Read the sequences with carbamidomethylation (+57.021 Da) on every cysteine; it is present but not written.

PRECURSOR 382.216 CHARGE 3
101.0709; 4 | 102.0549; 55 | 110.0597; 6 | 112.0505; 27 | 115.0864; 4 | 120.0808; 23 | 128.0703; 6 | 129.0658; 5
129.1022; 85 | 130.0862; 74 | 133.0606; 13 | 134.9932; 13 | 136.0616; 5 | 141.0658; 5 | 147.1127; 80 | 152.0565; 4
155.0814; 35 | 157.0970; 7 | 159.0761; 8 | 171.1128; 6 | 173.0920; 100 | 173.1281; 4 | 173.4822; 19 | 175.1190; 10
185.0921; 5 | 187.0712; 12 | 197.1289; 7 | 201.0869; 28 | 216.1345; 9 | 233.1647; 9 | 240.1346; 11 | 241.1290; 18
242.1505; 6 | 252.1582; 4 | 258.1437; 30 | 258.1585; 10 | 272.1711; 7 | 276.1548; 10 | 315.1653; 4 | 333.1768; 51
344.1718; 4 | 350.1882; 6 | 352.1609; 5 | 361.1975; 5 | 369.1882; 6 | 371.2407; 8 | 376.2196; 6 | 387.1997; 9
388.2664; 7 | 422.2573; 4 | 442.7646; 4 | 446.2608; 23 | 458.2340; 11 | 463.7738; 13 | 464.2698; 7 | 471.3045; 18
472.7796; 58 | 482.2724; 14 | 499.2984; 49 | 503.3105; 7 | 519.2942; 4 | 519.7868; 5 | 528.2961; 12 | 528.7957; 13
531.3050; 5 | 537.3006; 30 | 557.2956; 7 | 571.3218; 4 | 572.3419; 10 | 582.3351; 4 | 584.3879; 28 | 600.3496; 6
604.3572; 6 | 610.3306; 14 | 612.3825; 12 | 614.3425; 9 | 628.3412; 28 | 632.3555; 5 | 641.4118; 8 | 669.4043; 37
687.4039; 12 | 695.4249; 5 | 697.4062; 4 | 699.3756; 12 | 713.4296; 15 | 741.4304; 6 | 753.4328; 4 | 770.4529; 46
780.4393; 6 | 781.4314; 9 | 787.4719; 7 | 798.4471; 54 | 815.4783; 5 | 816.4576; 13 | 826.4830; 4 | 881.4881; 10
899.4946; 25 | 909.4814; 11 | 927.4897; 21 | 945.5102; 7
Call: AETRLQIGEK (very strong)
Modified residues: none | Chemical formula: C48H85N15O17 | Theoretical neutral mass: 1143.6248 Da | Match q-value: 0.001 | Protein: Cell division protein FtsZ (ftsZ, T0DPX5) | Location: 55-64 | Protein's organism: Alicyclobacillus acidoterrestris | Observed mass: 1143.626 Da | Order not fixed by the main ion series: none
Annotated peaks: 101.0709 = imm. Q, 102.0549 = imm. E, 129.1022 = y1-H2O, 130.0862 = y1-NH3, 147.1127 = y1, 173.0920 = a2, 201.0869 = b2, 258.1437 = y2-H2O, 276.1548 = y2, 315.1653 = y3-H2O, 333.1768 = y3, 369.1882 = internal-ETR-H2O, 371.2407 = internal-TRL, 387.1997 = internal-ETR, 422.2573 = y7++, 446.2608 = y4, 458.2340 = b4, 463.7738 = y8-H2O++, 464.2698 = y8-NH3++, 472.7796 = y8++, 499.2984 = internal-TRLQ, 528.2961 = y9-H2O++, 528.7957 = y9-H2O++ iso1, 537.3006 = y9++, 557.2956 = y5-NH3, 571.3218 = b5, 687.4039 = y6, 699.3756 = b6, 826.4830 = y7-NH3

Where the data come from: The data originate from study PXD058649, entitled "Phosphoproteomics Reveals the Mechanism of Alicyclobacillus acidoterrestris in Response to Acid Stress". The sample is from Alicyclobacillus acidoterrestris. Cells ground in liquid nitrogen, lysed in urea buffer, TCA precipitated, trypsin digested, reduced and alkylated; phosphopeptides enriched; LC-MS/MS on Q Exactive HF. Experimental condition: material: cells; medium: AAM medium. Proteolytic enzyme: trypsin. Instrument used: Q Exactive HF. Fragmentation used: HCD.